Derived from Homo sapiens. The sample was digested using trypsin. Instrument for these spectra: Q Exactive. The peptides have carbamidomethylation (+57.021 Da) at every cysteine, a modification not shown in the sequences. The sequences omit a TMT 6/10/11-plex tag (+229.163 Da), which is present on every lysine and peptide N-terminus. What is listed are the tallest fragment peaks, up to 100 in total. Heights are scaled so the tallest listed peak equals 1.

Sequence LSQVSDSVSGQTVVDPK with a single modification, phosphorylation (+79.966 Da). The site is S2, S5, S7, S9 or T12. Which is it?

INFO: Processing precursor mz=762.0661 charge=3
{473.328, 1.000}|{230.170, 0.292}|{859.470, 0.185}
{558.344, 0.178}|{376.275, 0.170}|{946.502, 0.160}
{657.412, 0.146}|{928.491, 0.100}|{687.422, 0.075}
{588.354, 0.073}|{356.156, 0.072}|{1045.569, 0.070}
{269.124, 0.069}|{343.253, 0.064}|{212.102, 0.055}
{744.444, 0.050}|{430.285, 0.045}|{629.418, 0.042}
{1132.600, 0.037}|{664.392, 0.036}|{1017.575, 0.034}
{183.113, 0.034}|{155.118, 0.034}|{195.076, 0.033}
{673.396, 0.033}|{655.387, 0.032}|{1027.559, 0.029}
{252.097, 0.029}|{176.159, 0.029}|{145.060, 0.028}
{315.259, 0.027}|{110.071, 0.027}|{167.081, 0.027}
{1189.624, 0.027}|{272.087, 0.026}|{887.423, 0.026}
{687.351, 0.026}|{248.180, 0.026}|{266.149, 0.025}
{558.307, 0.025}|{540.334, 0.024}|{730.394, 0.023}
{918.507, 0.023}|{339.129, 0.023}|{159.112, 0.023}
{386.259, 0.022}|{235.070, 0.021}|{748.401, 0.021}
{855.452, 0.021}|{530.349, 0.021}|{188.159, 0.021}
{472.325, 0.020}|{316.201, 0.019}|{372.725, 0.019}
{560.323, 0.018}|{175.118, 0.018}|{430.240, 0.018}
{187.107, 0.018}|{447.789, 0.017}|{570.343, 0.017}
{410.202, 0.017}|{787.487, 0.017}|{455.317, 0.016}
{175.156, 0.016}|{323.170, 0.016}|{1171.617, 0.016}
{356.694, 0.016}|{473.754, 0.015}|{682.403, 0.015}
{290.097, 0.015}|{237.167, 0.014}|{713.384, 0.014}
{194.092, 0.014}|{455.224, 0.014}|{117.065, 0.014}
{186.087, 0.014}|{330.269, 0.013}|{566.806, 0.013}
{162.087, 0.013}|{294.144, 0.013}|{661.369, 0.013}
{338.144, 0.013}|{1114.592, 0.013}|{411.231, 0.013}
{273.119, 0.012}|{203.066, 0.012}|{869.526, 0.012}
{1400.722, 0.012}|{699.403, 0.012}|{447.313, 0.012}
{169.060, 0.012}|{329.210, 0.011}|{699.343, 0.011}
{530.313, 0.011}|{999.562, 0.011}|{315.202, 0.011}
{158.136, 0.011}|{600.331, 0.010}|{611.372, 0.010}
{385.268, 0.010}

The site of modification is T12; the peptide is LSQVSDSVSGQT(+79.97)VVDPK. T12, not S9, is consistent with b9 at 1132.600 and b10 at 1189.624. On the basis of b7 at 946.502, b8 at 1045.569 and b9 at 1132.600, the site that fits is T12, not S7. Checked against b6 at 859.470, b7 at 946.502 and b8 at 1045.569: T12 fits, no fit for S5.

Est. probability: 99%
Peak annotations: 473.328 [y2] | 230.170 [cleaved tag] | 859.470 [b6] | 558.344 [b3] | 376.275 [y1] | 946.502 [b7] | 657.412 [b4] | 928.491 [b7-H2O] | 687.422 [y4] | 588.354 [y3] | 1045.569 [b8] | 343.253 [b1] | 744.444 [b5] | 430.285 [b2] | 629.418 [a4] | 1132.600 [b9] | 1017.575 [a8] | 1027.559 [b8-H2O] | 145.060 [internal-SG] | 315.259 [a1] | 1189.624 [b10] | 272.087 [internal-SDS-H2O] | 540.334 [b3-H2O] | 918.507 [a7] | 159.112 [internal-VS-CO] | 530.349 [a3] | 187.107 [internal-VS] | 570.343 [y3-H2O] | 455.317 [y2-H2O] | 1171.617 [b10-H2O] | 290.097 [internal-SDS] | 237.167 [y2^2] | 117.065 [internal-SG-CO] | 186.087 [internal-GQ] | 1114.592 [b9-H2O] | 273.119 [internal-SGQ] | 203.066 [internal-SD] | 869.526 [y6-H3PO4] | 1400.722 [b12-H3PO4]